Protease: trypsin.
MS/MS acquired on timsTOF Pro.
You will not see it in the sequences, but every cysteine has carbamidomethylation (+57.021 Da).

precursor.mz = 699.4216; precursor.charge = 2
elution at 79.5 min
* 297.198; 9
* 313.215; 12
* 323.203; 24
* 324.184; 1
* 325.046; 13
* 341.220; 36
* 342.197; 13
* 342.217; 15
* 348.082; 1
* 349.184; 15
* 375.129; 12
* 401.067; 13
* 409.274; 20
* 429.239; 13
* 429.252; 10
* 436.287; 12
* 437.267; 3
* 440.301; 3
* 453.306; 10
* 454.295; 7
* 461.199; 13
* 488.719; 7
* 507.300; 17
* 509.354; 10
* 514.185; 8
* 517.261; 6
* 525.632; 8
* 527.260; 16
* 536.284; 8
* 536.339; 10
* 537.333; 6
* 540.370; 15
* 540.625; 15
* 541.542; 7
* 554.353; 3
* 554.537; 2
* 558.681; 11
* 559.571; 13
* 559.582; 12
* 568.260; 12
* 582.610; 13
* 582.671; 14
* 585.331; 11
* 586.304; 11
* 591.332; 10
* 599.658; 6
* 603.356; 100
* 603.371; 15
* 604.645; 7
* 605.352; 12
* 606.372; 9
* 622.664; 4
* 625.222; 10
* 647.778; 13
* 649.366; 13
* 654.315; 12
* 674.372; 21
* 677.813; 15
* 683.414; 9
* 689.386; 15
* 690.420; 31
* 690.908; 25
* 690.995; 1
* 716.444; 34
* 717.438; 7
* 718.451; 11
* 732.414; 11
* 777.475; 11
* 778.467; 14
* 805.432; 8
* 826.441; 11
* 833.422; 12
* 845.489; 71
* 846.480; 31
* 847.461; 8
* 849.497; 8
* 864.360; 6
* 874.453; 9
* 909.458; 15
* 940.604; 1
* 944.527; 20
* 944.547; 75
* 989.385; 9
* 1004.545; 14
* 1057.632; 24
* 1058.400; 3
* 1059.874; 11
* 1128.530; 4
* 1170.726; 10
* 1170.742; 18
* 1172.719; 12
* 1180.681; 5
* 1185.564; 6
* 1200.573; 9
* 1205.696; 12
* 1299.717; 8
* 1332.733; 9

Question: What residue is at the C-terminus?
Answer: That is arginine (R).

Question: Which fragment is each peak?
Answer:
y5	603.356
y6	716.444
y7	845.489
y8	944.547
y9	1057.632
y10	1170.726
b3	341.220
b4	454.295
b3-H2O	323.203
b4-H2O	436.287
b5-NH3	536.339
b7-H2O	777.475
b7-NH3	778.467
prec-H2O++	690.420
prec-NH3++	690.908

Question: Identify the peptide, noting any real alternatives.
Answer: QVLLVELPAFLR (99%)